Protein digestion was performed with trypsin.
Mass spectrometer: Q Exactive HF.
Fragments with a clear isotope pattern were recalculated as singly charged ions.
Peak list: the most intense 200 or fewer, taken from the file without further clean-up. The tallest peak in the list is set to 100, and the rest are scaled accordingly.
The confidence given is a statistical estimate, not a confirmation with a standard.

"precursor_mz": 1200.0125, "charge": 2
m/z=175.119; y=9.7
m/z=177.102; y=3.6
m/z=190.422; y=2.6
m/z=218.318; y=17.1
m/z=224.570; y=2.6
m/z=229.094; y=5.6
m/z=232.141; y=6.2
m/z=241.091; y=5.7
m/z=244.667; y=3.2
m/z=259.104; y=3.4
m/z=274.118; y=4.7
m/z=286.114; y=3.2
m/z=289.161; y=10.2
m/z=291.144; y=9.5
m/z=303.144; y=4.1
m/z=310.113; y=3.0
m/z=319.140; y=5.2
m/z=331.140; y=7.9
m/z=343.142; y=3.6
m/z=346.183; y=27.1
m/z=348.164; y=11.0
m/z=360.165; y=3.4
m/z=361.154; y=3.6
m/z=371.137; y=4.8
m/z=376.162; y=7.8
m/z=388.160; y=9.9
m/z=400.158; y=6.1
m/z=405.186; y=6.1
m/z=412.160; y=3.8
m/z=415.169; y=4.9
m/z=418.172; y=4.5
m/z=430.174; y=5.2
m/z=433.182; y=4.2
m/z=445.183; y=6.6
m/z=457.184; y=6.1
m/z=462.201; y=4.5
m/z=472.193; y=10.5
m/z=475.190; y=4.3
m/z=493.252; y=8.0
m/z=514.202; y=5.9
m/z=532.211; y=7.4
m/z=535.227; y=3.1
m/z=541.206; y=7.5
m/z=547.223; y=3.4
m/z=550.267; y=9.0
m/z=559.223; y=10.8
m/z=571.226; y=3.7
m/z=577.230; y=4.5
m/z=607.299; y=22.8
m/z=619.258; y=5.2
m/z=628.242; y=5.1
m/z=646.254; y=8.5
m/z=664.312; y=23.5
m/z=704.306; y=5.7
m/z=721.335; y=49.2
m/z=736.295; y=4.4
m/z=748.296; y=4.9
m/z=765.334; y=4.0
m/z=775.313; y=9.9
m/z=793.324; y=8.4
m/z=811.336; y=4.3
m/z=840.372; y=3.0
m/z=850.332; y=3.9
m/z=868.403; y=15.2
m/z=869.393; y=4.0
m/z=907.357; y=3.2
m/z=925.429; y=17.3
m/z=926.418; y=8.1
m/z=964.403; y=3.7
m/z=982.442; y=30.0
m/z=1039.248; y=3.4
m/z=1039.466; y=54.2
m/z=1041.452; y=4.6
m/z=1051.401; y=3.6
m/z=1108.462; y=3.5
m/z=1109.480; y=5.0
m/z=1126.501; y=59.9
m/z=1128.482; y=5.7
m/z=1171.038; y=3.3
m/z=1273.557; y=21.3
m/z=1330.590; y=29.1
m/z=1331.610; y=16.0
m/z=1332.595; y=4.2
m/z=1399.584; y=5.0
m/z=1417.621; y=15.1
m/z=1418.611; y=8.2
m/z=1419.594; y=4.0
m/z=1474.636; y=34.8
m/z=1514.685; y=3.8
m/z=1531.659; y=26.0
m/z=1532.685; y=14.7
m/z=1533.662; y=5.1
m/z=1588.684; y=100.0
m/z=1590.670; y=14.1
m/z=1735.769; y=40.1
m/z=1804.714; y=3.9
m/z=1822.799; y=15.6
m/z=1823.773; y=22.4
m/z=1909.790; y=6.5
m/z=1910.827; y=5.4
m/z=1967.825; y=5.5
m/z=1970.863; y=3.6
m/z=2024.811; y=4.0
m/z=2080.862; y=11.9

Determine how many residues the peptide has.
Length: 30 residues.

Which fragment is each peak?
175.119 = y1+ +R, 232.141 = y2+ +G, 289.161 = y3+ +G, 346.183 = y4+ +G, 493.252 = y5+ +F, 550.267 = y6+ +G, 607.299 = y7+ +G, 664.312 = y8+ +G, 721.335 = y9+ +G, 868.403 = y10+ +F, 925.429 = y11+ +G, 982.442 = y12+ +G, 1039.466 = y13+ +G, 1126.501 = y14+ +S, 1273.557 = y15+ +F, 1330.590 = y16+ +G, 1417.621 = y17+ +S, 1474.636 = y18+ +G, 1531.659 = y19+ +G, 1588.684 = y20+ +G, 1735.769 = y21+ +F, 1822.799 = y22+ +S, 1909.790 = y23+ +S, 2080.862 = y26+ +GGG, 319.140 = b4+, 376.162 = b5+ +G, 433.182 = b6+ +G, 577.230 = b8+ +GS, 811.336 = b10+ +SF, 704.306 = y9-NH3+, 1109.480 = y14-NH3+, 415.169 = b6-H2O+, 472.193 = b7-H2O+, 559.223 = b8-H2O+, 646.254 = b9-H2O+, 793.324 = b10-H2O+, 850.332 = b11-H2O+, 907.357 = b12-H2O+, 964.403 = b13-H2O+, 1051.401 = b14-H2O+, 1108.462 = b15-H2O+, 1399.584 = b18-H2O+, 291.144 = a4+, 348.164 = a5+, 405.186 = a6+, 229.094 = int(GGGG), 259.104 = int(GGGS)

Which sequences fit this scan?
GGGFGGGSSFGGGSGFSGGGFGGGGFGGGR - 99%

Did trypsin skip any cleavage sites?
None were missed.